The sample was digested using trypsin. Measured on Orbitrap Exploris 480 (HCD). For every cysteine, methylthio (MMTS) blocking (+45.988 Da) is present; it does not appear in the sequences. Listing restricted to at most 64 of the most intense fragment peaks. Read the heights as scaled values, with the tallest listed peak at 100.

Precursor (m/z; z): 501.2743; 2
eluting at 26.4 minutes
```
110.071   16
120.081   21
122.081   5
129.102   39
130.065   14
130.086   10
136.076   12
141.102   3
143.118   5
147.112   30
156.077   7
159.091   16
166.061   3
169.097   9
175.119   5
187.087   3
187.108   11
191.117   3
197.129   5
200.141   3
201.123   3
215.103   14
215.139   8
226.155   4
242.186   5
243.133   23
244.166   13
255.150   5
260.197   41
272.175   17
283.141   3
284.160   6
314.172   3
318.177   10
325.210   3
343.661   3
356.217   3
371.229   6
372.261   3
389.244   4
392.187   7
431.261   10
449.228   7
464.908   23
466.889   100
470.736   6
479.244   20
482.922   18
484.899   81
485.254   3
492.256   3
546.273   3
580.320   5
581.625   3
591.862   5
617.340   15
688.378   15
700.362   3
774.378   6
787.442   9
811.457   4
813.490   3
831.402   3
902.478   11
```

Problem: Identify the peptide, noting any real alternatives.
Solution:
* VDVAWLGNK, 99%

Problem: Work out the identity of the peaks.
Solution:
129.102 → y1-H2O
130.086 → y1-NH3
147.112 → y1
159.091 → imm(W)
187.108 → a2
215.103 → b2
314.172 → b3
318.177 → y3
431.261 → y4
617.340 → y5
688.378 → y6
787.442 → y7
902.478 → y8